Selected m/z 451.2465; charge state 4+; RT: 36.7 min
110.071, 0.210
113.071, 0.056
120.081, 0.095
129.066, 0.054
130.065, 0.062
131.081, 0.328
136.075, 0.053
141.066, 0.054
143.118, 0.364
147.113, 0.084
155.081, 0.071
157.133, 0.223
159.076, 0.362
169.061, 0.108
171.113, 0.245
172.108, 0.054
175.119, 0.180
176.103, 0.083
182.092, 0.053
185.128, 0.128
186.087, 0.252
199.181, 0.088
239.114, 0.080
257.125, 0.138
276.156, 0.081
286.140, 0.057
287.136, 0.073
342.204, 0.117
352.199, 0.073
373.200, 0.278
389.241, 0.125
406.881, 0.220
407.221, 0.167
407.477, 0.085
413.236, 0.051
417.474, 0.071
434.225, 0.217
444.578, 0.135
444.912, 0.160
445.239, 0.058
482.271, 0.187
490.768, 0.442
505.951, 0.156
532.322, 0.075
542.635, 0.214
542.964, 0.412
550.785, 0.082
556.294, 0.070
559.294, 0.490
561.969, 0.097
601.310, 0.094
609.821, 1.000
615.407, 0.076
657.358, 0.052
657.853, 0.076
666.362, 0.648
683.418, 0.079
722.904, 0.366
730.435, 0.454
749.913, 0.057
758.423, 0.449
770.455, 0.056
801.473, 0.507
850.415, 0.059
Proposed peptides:
1. TGQALLTHLYQSSARR - high, 99%
Mods: none; Elemental formula: C77H128N26O24; Monoisotopic mass: 1800.9595 Da; Mass error: -1.4 ppm; Intensity explained: 63%; Cleavages seen: 9 of 15; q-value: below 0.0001; Observed mass: 1800.957 Da
Fragment annotation:
- immonium H, 110.071
- a2, 131.081
- immonium Y, 136.075
- b2-H2O, 141.066
- int. AL-CO, 157.133
- b2, 159.076
- y1, 175.119
- int. AL, 185.128
- int. GQ, 186.087
- int. TH, 239.114
- int. GQA, 257.125
- b3, 287.136
- int. LTH, 352.199
- y9³⁺, 373.200
- y10³⁺, 406.881
- y7²⁺, 434.225
- y11³⁺, 444.578
- y11³⁺ iso1, 444.912
- y12³⁺, 482.271
- y8²⁺, 490.768
- y13³⁺, 505.951
- y9-NH3²⁺, 550.785
- y9²⁺, 559.294
- y10-NH3²⁺, 601.310
- y10²⁺, 609.821
- y11-NH3²⁺, 657.853
- y11²⁺, 666.362
- y12²⁺, 722.904
- y13-NH3²⁺, 749.913
- y13²⁺, 758.423
- y7-NH3, 850.415
Looks chimeric with: VADLILEK (2+), giving y1 147.113, b2 171.113, y2 276.156, b3 286.140, y3 389.241, y5 615.407, y6 730.435, y7 801.473

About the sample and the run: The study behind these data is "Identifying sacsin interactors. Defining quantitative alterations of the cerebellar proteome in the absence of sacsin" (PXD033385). The study's record names Homo sapiens and Mus musculus. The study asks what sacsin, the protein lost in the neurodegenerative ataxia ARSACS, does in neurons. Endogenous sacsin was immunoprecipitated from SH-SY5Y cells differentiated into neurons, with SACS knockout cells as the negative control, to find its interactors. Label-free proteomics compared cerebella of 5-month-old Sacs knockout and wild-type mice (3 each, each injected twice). Sample details: strain: C57BL/6; material: cerebellum; genotype: Sacs knockout; extract: whole tissue lysate (8 M urea); method: Orbitrap Exploris 480. Peptides were produced with trypsin as the protease. The fragmentation method was HCD.